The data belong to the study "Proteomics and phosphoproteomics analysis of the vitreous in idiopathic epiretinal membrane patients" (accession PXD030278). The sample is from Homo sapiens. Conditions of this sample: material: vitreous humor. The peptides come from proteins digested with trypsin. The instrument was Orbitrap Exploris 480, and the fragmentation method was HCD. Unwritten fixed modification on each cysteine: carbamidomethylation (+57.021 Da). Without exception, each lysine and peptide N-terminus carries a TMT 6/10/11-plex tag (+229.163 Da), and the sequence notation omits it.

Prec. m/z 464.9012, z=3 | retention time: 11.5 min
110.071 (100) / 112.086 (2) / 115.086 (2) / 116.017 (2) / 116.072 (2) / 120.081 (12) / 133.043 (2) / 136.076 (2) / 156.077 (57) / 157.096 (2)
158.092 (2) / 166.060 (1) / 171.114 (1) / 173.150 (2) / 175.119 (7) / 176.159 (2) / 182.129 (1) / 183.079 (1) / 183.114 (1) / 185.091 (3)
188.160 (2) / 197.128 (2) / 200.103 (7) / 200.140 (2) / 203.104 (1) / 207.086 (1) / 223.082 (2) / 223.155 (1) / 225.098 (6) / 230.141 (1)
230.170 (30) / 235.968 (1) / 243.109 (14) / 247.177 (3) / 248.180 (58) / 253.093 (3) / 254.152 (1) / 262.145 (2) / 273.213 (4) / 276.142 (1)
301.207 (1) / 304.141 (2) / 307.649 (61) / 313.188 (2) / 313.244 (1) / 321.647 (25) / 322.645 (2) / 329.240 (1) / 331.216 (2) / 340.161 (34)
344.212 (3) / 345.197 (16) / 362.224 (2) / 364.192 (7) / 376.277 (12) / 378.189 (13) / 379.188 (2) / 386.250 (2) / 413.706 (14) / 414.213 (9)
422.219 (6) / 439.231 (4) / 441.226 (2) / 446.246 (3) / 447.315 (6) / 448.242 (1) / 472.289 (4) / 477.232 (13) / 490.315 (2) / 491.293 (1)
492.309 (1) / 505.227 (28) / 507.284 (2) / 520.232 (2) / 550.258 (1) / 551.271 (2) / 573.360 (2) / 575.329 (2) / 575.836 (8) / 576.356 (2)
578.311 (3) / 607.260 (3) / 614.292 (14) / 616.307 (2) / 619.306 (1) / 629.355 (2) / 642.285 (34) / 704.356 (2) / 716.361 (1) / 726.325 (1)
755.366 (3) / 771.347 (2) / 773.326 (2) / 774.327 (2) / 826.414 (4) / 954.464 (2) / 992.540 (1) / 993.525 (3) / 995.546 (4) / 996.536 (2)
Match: DCHLAQVPSH
ID confidence: 99%
Modified residues: only the fixed ones; Elemental formula: C56[13C]4H94N17[15N]O18S; Theoretical neutral mass: 1391.6819 Da; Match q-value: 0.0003; Organism: Homo sapiens; Peptide ends: one end was not made by the enzyme
Fragment matches: Imm-H = 110.07 | Imm-C(cam) = 133.04 | y1 = 156.08 | PS-CO internal = 157.10 | PS internal = 185.09 | VP internal = 197.13 | AQ internal = 200.10 | y2-H2O = 225.10 | whole tag = 230.17 | y2 = 243.11 | LAQ internal = 313.19 | b3++ = 321.65 | y3 = 340.16 | b1 = 345.20 | b4++ = 378.19 | b5++ = 413.71 | y4 = 439.23 | a2 = 477.23 | b2 = 505.23 | y5-NH3 = 550.26 | a3 = 614.29 | b9++ = 619.31 | b3 = 642.29 | b4 = 755.37 | b5 = 826.41 | b6 = 954.46